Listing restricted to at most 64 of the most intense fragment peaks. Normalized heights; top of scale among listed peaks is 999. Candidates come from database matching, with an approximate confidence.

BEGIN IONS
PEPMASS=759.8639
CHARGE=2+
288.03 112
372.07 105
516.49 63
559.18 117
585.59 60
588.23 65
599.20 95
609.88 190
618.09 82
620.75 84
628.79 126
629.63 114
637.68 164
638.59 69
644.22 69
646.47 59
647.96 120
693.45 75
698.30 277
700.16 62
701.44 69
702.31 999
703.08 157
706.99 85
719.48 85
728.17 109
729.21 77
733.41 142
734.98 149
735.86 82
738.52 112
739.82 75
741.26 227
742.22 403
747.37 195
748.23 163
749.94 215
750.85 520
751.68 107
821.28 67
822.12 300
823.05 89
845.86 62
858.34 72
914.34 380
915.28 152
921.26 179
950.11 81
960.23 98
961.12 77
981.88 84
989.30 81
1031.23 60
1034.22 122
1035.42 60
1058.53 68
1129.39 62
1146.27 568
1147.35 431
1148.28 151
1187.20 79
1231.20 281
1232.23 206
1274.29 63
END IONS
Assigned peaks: 288.03 [y2+]; 559.18 [y5+]; 644.22 [b5-NH3+]; 693.45 [y12-H2O++]; 702.31 [y12++]; 742.22 [b6-H2O+]; 750.85 [precursor-H2O++]; 858.34 [y8+]; 960.23 [b8+]; 989.30 [y9+]
Plausible peptides:
1. DREEMVAEAAELR | 0.90
Formula: C61H103N19O24S
Error: -0.8 ppm
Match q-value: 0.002
From protein: Bis(5'-adenosyl)-triphosphatase (KP509_34G004100, A0A8T2QIH4)
Species: Ceratopteris richardii
Precursor neutral mass: 1517.713 Da
Order taken from the database: R2-E4, V6-E8, A9-E11, L12-R13

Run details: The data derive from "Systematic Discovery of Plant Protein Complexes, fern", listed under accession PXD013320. The material is from Ceratopteris richardii. Sample details: run type: fraction series; material: frond extract; extract: native extract, size exclusion chromatography. Peptides were generated by digestion with trypsin. Analysis was carried out on Orbitrap Fusion. Fragment tolerance: 0.5 m/z.